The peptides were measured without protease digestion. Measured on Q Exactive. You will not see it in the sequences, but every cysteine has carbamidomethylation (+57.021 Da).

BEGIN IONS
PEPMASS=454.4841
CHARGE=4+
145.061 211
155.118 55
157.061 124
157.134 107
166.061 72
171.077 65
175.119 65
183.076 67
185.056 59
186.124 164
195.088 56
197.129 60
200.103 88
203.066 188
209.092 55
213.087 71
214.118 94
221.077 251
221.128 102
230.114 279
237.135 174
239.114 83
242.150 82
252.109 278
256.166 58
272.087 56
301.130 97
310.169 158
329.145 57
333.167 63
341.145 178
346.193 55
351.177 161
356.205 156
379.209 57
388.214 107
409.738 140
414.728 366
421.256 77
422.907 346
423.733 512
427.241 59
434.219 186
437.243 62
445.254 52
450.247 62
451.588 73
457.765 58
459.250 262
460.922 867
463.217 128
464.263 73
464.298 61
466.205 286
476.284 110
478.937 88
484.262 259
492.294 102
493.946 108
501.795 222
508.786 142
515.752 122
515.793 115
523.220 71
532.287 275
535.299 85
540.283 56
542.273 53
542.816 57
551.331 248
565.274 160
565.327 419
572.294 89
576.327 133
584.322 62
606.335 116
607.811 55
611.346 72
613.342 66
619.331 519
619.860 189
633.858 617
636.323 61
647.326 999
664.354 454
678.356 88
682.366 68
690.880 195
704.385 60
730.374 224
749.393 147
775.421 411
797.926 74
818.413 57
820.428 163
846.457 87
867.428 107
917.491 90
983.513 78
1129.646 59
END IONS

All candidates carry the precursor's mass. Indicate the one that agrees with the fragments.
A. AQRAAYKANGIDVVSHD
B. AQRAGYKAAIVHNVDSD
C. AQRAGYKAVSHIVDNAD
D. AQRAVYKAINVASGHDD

Option: B; peptide: AQRAGYKAAIVHNVDSD.

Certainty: high
Assigned peaks: 647.326: b6, 460.922: b13 3+, 633.858: b12 2+, 619.331: a6, 423.733: b8 2+, 565.327: b11 2+, 775.421: b7, 414.728: b8-H2O 2+, 422.907: b12 3+, 466.205: internal HNVD, 252.109: internal HN, 532.287: b15 3+, 459.250: b9 2+, 484.262: b5, 221.077: y2, 690.880: b13 2+, 203.066: y2-H2O, 237.135: internal VH, 186.124: internal NV-CO, 351.177: internal VHN, 356.205: b3, 515.793: b10 2+, 493.946: b14 3+, 388.214: b7 2+, 214.118: internal NV, 917.491: b9, 200.103: b2, 846.457: b8, 421.256: internal AIVH, 797.926: b15 2+, 464.263: internal IVHN, 682.366: b13-NH3 2+, 183.076: b2-NH3, 450.247: b9-H2O 2+, 1129.646: b11, 427.241: b4, 256.166: internal AAI, 379.209: b7-H2O 2+, 329.145: internal NVD